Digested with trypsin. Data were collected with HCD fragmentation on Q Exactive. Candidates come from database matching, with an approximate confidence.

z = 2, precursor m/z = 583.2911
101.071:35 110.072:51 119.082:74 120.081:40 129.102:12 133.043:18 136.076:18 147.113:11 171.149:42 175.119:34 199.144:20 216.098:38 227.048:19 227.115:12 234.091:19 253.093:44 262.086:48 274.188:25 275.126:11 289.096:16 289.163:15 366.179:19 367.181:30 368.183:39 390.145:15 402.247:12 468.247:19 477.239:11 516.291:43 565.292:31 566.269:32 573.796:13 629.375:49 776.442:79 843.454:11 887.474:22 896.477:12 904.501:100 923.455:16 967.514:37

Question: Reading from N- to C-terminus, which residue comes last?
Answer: The residue is arginine (R).

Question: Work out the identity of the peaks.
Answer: imm. Q at 101.071; imm. F at 120.081; imm. C(cam) at 133.043; y1 at 175.119; a2 at 234.091; b2 at 262.086; y2 at 289.163; b3 at 390.145; y3 at 402.247; y4 at 516.291; y5 at 629.375; y6 at 776.442; y7-NH3 at 887.474; y7 at 904.501

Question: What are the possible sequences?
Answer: TC[Carbamidomethyl]QFLNINR - high, 99%